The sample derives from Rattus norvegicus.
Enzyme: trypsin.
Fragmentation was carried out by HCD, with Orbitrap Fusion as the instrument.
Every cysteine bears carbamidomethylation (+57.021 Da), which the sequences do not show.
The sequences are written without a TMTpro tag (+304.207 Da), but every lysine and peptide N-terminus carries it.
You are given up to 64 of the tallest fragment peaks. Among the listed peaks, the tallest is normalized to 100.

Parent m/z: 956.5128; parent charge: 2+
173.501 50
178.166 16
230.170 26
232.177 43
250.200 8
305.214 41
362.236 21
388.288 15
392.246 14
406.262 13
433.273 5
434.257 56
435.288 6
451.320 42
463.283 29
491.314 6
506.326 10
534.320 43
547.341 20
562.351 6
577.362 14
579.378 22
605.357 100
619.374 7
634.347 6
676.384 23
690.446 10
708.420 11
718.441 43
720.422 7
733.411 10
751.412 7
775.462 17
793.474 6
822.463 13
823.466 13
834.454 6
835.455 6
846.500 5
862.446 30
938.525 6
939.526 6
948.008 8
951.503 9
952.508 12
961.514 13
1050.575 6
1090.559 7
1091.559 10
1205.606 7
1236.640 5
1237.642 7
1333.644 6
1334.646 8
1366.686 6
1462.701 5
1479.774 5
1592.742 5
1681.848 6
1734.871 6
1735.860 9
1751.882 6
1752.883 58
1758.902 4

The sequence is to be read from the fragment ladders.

The neutral mass of the precursor (m/z 956.5128, 2+) is 1911.011 Da.

In the y series, reading runs from the C-terminus and begins at water plus a proton (19.018):
y1 451.320: +432.302 = K(+304.21)
y2 579.378: +128.058 = Q
y3 708.420: +129.042 = E
y4 822.463: +114.043 = N
y5 951.503: +129.040 = E
y6 1050.575: +99.072 = V
y 1236.640: +186.065 = perhaps W, or A + D, or E + G (order unknown)
Whole peptide (MH+) minus the last y ion: 675.38 = an unassigned stretch

b series, read from the N-terminus, starting from a proton (1.007):
b1 434.257: +433.250 = E with the terminal +304.21
b2 547.341: +113.084 = L/I
b3 676.384: +129.043 = E
b4 733.411: +57.027 = G
b5 862.446: +129.035 = E
b6 961.514: +99.068 = V
b7 1090.559: +129.045 = E
b9 1333.644: +243.085 = perhaps D + Q, or E + N, or G + W (order unknown)
From the end of the b ladder to the whole peptide (MH+, less water): 560.36 = perhaps K(+304.21) + Q (order unknown)

Assigned peptide ELEGEVENEQK, theoretical mass 1911.008 Da. Telling L from I takes more than these masses.

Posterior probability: 99%
Peak assignments: {"intact tag": 305.214, "a(1)": 406.262, "b(1)": 434.257, "y(1)": 451.320, "b(2)": 547.341, "y(2)-NH3": 562.351, "y(2)": 579.378, "b(3)": 676.384, "y(3)": 708.420, "b(4)": 733.411, "y(4)": 822.463, "y(4) 13C": 823.466, "a(5)": 834.454, "b(5)": 862.446, "y(5)": 951.503, "b(6)": 961.514, "y(6)": 1050.575, "b(7)": 1090.559, "y(8)": 1236.640, "y(8) 13C": 1237.642, "b(9)": 1333.644, "b(9) 13C": 1334.646}